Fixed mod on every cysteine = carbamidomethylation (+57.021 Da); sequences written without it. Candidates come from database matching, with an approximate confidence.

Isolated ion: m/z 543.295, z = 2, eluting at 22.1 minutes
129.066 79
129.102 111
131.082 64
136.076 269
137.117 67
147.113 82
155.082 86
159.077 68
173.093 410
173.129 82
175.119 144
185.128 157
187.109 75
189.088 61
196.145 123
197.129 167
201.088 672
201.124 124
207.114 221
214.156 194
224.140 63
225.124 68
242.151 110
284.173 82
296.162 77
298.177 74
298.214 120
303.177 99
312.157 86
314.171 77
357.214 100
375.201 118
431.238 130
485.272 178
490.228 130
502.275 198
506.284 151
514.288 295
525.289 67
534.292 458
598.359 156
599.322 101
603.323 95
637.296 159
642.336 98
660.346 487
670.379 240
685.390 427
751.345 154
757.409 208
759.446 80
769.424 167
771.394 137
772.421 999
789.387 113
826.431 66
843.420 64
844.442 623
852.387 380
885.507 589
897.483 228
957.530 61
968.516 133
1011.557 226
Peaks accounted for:
185.13: y1 +R(+10)
357.21: y3 +TA
485.27: y4 +Q
598.36: y5 +L
685.39: y6 +S
772.42: y7 +S
885.51: y8 +L
201.09: b2 +AE
314.17: b3 +L
296.16: b3-H2O
173.09: a2
534.29: parent-H2O++
Shortlist:
* AELSSLQTAR(+10), 0.99
Chemical formula: C38[13C]6H78N10[15N]4O17; Backbone bonds with an ion: 7 of 9; From protein: Myosin-14 (MYH14, Q7Z406); Position in protein: 1255-1264; Organism: Homo sapiens; Measured neutral mass: 1084.575 Da; Residues the ladder does not order: A1-E2, T8-A9

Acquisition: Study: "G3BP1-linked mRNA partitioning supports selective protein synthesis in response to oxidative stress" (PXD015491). Sampled organism(s): Homo sapiens. The study asks how the stress granule nucleator G3BP1 partitions mRNAs and proteins under arsenite-induced oxidative stress in prostate cancer PC-3 cells. For proteomics, APEX proximity labelling compared heavy SILAC cells expressing APEX-G3BP1 with light SILAC cells expressing empty APEX vector, with or without arsenite. Biotinylated proteins were pulled down with streptavidin and the light and heavy samples were mixed per run. The sample: strain: PC-3; material: cells; extract: streptavidin pull-down of APEX-biotinylated proteins; silac mix: light empty-vector APEX control and heavy APEX-G3BP1. The proteins were cleaved with trypsin. Acquisition details: instrument Orbitrap Fusion Lumos, fragmentation HCD.